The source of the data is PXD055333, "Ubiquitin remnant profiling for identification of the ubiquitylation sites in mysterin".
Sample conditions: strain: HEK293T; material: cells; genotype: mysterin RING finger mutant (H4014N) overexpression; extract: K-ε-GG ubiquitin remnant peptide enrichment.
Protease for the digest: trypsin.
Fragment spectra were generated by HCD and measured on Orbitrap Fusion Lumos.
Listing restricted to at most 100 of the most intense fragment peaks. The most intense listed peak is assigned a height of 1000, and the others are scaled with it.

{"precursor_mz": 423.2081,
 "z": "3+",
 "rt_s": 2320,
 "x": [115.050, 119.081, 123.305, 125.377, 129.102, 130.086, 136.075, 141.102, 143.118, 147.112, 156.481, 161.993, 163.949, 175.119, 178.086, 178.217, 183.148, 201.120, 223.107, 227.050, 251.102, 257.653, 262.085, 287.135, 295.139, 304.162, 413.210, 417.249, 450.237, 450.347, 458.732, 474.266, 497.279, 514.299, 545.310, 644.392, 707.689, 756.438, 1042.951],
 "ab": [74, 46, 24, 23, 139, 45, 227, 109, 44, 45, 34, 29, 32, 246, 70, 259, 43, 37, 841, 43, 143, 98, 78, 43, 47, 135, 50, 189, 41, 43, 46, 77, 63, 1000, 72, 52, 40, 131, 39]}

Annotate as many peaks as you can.
mz,ion
175.119,y1+
304.162,y2+
417.249,y3+
514.299,y4+
257.653,y4++
756.438,y5+
458.732,y6++
251.102,b2+
287.135,y2-NH3+
497.279,y4-NH3+
223.107,a2+
262.085,internal TC[Carbamidomethyl]
136.075,imm. Y

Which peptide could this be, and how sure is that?
SYTC[Carbamidomethyl]K[GG]PLER, 99%

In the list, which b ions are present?
b2.